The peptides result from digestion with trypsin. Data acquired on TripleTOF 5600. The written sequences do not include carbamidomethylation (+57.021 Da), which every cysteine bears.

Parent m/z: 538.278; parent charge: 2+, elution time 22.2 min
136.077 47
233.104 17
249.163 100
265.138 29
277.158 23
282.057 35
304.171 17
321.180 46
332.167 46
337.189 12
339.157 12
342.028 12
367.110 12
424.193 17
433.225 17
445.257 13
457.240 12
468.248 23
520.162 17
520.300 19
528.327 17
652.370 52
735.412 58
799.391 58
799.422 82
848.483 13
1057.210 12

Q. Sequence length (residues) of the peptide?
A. A total of 9 residues.

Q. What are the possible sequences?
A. YLM(ox)ALFSSK
Posterior probability: 0.99
Could also be: none

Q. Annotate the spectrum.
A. 136.077 imm. Y; 249.163 a2+; 277.158 b2+; 321.180 y3+; 332.167 int(LM(ox)A); 424.193 b3+; 468.248 y4+; 652.370 y6+; 735.412 y7-CH4SO+

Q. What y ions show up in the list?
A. y3, y4 and y6.

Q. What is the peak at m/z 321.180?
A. For m/z 321.180, the assignment is y3+: the last 3 residues (SSK), charge 1+.